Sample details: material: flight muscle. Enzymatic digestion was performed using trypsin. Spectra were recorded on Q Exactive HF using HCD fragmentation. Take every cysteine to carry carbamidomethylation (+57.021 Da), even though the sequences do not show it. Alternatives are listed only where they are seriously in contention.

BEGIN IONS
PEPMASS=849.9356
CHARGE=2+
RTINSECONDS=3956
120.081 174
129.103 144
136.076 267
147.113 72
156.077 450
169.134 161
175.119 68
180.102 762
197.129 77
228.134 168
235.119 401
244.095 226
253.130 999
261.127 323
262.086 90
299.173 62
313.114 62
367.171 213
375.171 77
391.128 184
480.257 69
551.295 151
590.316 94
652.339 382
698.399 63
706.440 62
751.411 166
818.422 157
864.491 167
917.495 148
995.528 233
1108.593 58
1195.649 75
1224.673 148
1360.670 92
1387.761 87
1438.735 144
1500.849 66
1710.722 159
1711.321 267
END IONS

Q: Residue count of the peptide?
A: It contains 15 residues.

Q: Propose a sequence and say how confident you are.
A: IM(ox)NESLMLVTALNPH (very high)

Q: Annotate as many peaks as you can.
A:
156.077 y(1)
197.129 b(2)-64
228.134 internal-LN
235.119 y(2)-18
244.095 internal-NE
253.130 y(2)
261.127 b(2)
262.086 internal-M(ox)N
299.173 internal-ALN
367.171 y(3)
375.171 b(3)
391.128 internal-M(ox)NE
480.257 y(4)
551.295 y(5)
652.339 y(6)
751.411 y(7)
864.491 y(8)
995.528 y(9)
1195.649 y(11)
1438.735 y(13)

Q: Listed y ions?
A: y1, y2, y3, y4, y5, y6, y7, y8, y9, y11 and y13.